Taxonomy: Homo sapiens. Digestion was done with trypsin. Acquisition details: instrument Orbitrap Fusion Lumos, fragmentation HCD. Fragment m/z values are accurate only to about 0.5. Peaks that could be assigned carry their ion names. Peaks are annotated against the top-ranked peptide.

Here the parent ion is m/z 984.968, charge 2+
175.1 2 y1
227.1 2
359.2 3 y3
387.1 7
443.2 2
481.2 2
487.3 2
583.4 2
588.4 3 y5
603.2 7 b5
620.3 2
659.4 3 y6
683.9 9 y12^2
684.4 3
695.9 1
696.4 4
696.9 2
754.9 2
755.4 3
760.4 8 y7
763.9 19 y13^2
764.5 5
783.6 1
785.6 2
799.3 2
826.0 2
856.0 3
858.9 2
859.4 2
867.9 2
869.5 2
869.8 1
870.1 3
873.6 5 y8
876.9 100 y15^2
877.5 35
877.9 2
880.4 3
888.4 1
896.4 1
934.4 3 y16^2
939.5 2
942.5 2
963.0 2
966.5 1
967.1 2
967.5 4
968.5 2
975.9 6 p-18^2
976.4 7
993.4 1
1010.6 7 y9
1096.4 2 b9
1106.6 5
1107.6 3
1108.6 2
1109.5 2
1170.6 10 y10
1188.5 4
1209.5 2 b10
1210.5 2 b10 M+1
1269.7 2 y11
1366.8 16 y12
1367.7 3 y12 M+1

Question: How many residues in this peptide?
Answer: Peptide length = 17 residues.

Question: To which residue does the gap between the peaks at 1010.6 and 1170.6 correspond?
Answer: For a gap of 160.0, the match is cysteine (C) with carbamidomethylation, with residue mass 160.0.

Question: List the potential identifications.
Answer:
1) TDPEC(cam)PVC(cam)HITATQAIR (prob. 99%)

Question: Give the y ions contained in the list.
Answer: y1, y3, y5, y6, y7, y8, y9, y10, y11, y12, y13, y15 and y16.

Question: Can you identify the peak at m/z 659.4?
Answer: The peak at m/z 659.4 belongs to y6, i.e. the last 6 residues (ATQAIR), charge 1+.